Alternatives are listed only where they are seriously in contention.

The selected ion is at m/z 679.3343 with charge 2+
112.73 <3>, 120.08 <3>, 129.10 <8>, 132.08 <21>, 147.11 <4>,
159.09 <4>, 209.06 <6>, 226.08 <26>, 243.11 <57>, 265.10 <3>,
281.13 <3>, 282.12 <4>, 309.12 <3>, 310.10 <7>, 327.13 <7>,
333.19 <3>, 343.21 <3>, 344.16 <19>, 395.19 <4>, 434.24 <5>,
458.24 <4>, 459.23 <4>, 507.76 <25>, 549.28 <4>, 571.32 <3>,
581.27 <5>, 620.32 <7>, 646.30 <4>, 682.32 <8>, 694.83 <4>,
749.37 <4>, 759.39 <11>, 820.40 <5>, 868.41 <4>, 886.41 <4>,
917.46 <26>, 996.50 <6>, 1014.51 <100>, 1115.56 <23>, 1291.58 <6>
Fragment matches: y1 at 147.11; y2 at 333.19; y3 at 434.24; y4 at 620.32; y5 at 749.37; y6 at 820.40; y7 at 917.46; y7++ at 459.23; y8 at 1014.51; y8++ at 507.76; y9 at 1115.56; b2 at 243.11; b3 at 344.16; y1-H2O at 129.10; y8-H2O at 996.50; y9-H2O++ at 549.28; b2-NH3 at 226.08; b3-NH3 at 327.13; internal-PPAE at 395.19; internal-PPAEW at 581.27; internal-PPAEWT at 682.32; imm(W) at 159.09
Match: NQTPPAEWTWK - 99%
Chemical formula: C63H88N16O18; Error: +5.7 ppm; Matched intensity: 79%; Cleavages seen: 9 of 10; Protein match: Leucine--tRNA ligase (leuS, A0A8S0VVF4); Species: Acididesulfobacillus acetoxydans; Measured neutral mass: 1356.654 Da; Residues the ladder does not order: N1-Q2
Further peaks fit a co-eluting peptide: TRIHDTEHWDPPATGAGIGMIDAPR (4+), giving y3 at 343.21; y4 at 458.24; y5 at 571.32; y7 at 759.39; b10 at 1291.58

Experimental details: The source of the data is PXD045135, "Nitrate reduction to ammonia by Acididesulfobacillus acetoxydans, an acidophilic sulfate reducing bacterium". Biological source: Acididesulfobacillus acetoxydans. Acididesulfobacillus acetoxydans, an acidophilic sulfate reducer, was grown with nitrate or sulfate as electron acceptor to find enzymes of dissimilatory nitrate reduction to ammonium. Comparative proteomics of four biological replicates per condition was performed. Sample conditions: strain: DSM 29876; material: cells; medium: anoxic basal medium with glycerol and yeast extract; time: mid-exponential phase; treatment: nitrate as electron acceptor (20 mM nitrate). enzyme=trypsin. Precursors were fragmented using HCD; instrument: Orbitrap Exploris 480.